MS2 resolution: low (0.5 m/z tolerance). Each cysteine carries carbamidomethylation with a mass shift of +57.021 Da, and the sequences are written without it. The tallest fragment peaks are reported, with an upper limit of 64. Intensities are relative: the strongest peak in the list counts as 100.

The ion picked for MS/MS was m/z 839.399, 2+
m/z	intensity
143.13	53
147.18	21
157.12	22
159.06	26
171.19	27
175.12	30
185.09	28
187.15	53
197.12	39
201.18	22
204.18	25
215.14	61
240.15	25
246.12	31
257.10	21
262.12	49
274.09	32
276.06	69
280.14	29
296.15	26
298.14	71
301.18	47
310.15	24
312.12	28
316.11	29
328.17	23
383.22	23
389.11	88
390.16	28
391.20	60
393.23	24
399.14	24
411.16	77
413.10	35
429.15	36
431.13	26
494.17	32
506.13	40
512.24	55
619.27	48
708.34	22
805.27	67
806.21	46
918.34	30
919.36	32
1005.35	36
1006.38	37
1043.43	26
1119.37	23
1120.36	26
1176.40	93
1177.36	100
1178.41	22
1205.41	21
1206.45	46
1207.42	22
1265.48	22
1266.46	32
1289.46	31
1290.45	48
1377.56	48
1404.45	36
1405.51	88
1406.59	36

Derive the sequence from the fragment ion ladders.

The precursor is at m/z 839.399, its charge is 2+, and its neutral mass is 1676.783 Da.

y ions in order from the C-terminus, measured from water plus a proton (19.018):
y1 175.12: +156.10 = R
y2 262.12: +87.00 = S
y3 391.20: +129.08 = E
y4 506.13: +114.93 = D
y5 619.27: +113.14 = L/I
y6 805.27: +186.00 = W
y7 918.34: +113.07 = L/I
y8 1005.35: +87.01 = S
y9 1119.37: +114.02 = N
y10 1176.40: +57.03 = G
y11 1289.46: +113.06 = L/I
y12 1404.45: +114.99 = D
Intact peptide (MH+) less the final y ion: 273.34 = a gap consistent with C(+57.02) + L/I, or S + W

Reading from the N-terminal end, the b series starts at a proton (1.007):
b2 274.09: +273.08 = a gap consistent with C(+57.02) + L/I, or S + W
b3 389.11: +115.02 = D

Partial sequence: <273.08>DLGNSLWLDESR. I and L are not distinguished.

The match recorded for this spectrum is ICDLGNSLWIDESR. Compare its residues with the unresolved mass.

- IC[Carbamidomethyl]: calculated 273.115, observed 273.08
The whole peptide comes to 1676.783 Da, against 1676.783 measured.

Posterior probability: 0.99
Ion assignments:
y1 175.12
y2 262.12
y3 391.20
y4 506.13
y5 619.27
y6 805.27
y7 918.34
y8 1005.35
y9 1119.37
y10 1176.40
y11 1289.46
y12 1404.45
b2 274.09
b3 389.11
y1-18 157.12
a2 246.12
W immonium 159.06
b3 iso1 390.16
y6 iso1 806.21